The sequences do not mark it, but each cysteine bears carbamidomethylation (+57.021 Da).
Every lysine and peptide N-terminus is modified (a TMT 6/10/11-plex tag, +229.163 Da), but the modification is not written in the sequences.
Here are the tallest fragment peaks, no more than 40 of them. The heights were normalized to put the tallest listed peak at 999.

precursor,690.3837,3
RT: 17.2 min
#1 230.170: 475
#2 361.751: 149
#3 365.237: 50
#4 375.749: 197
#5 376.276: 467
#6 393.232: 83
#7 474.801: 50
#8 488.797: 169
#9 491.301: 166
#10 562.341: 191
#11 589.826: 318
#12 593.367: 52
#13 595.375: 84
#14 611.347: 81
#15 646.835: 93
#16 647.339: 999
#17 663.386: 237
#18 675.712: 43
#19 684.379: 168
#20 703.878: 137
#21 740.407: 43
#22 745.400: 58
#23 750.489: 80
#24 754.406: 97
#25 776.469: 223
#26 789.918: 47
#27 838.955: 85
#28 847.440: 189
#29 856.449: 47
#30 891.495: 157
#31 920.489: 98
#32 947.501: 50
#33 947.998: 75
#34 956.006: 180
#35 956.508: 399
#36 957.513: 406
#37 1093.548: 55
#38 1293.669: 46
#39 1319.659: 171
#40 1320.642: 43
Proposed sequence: YKPESDDLTADK (99%)
PTMs: only the fixed ones; Molecular formula: C83[13C]12H152N17[15N]3O30; Calculated monoisotopic mass: 2068.1297 Da; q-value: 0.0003; From protein: Protein disulfide-isomerase (P4HB, P09102); Location: 332-343; Taxon: Gallus gallus; Observed mass: 2068.129 Da
Assigned peaks:
376.276 y1
491.301 y2
562.341 y3
663.386 y4
776.469 y5
891.495 y6
1093.548 y8
1319.659 y10
838.955 y11++
393.232 b1
750.489 b2
375.749 b2++
488.797 b4++
589.826 b6++
1293.669 b7
647.339 b7++
703.878 b8++
754.406 b9++
789.918 b10++
847.440 b11++
745.400 b9-H2O++
365.237 a1
684.379 p-H2O+++
230.170 cleaved tag

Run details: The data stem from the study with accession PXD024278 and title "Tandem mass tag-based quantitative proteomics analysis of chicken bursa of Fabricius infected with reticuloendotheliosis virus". organism=Gallus gallus. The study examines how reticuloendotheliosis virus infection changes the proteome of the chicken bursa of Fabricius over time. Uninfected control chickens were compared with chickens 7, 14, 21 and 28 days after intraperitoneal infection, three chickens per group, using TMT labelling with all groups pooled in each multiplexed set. Conditions of this sample: strain: specific-pathogen-free chicken; material: bursa of Fabricius; fraction: 5. The sample was digested using trypsin. Precursors were fragmented using HCD; instrument: Q Exactive Plus.